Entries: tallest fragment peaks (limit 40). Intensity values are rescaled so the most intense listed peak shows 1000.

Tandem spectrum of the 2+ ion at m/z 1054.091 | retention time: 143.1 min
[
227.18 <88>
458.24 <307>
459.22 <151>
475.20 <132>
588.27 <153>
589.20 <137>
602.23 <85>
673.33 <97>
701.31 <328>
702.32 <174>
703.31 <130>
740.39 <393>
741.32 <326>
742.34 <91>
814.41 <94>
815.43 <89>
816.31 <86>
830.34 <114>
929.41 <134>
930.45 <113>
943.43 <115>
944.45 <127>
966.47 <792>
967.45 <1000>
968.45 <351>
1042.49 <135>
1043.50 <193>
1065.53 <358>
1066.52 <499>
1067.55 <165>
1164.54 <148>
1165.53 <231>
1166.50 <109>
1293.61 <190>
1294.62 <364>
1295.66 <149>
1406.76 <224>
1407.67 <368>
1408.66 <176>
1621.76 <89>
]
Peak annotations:
- 458.24: y4+
- 740.39: y7+ +PGQ
- 966.47: y9+ +PE
- 1065.53: y10+ +V
- 1164.54: y11+ +V
- 1293.61: y12+ +E
- 1406.76: y13+ +I
- 227.18: b2+ +IL
- 602.23: b5+ +IM(+15.99)D
- 701.31: b6+ +V
- 814.41: b7+ +I
- 943.43: b8+ +E
- 1042.49: b9+ +V
- 673.33: a6+
- 702.32: b6+ M+1
Candidate: ILIM(+15.99)DVIEVVPEPGQPLTK (firm)
Calculated monoisotopic mass: 2106.1646 Da | Explained intensity: 39% | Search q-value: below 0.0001 | Neutral mass: 2106.167 Da | Residues whose order the peaks leave open: I3-D5, P11-E12, P13-Q15, P16-K19

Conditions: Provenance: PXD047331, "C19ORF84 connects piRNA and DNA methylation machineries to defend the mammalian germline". Species of origin: Mus musculus. Peptides were produced with trypsin as the protease. The instrument was Orbitrap Fusion Lumos, and the fragmentation method was HCD. Fragments were measured at unit resolution, so match them within 0.5 m/z.